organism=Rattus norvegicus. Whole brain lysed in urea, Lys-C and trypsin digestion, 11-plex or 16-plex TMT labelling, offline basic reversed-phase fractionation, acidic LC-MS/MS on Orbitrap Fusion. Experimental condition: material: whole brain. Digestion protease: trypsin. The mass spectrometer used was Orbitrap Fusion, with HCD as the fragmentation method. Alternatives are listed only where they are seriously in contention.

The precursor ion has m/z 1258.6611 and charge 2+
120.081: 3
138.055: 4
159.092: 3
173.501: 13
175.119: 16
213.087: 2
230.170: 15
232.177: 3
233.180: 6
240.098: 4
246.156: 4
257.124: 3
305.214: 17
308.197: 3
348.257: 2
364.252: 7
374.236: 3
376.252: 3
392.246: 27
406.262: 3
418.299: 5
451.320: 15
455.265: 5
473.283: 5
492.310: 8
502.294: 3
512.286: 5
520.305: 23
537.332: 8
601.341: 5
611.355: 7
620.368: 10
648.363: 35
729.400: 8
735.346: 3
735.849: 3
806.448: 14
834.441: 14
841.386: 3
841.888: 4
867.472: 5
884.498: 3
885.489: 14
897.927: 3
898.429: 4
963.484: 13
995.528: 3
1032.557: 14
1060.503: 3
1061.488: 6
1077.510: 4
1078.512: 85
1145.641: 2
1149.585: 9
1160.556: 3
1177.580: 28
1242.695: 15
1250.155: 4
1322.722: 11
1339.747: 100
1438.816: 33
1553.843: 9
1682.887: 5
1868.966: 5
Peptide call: (tmtpro)-SQQWEDVPPIFGVQQQVAR
Posterior probability: 0.99
Modifications: a TMTpro tag on the N-terminus
Elemental formula: C107[13C]7H175N29[15N]2O33
Monoisotopic mass: 2515.3144 Da
Mass error: -2.7 ppm
Explained intensity: 83%
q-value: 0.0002
From protein: Teneurin transmembrane protein 3 (Tenm3, A0ABK0M886)
Protein positions: 2462-2480
Neutral mass: 2515.308 Da
Order not fixed by the main ion series: G12-V13, Q16-V17
Fragment matches: 1339.747 y12+; 1078.512 b6+; 648.363 b3+; 1438.816 y13+; 1177.580 b7+; 392.246 b1+; 520.305 b2+; 305.214 whole tag; 175.119 y1+; 1242.695 y11+; 806.448 a4+; 834.441 b4+; 885.489 y8+; 1032.557 y9+; 963.484 b5+; 1322.722 y12-NH3+; 620.368 a3+; 1149.585 a7+; 1553.843 y14+; 492.310 a2+; 729.400 y6+; 364.252 a1+; 611.355 PPIFGV internal; 1061.488 b6-NH3+; 1682.887 y15+; 473.283 y4+; 601.341 y5+; 455.265 PPIF internal; 512.286 PPIFG internal; 1868.966 y16+; 1250.155 p-NH3++; 246.156 y2+; 257.124 QQ internal; 308.197 PPI internal; 120.081 F immonium; 502.294 b2-H2O+; 1060.503 b6-H2O+; 159.092 W immonium; 1160.556 b7-NH3+; 1145.641 y10+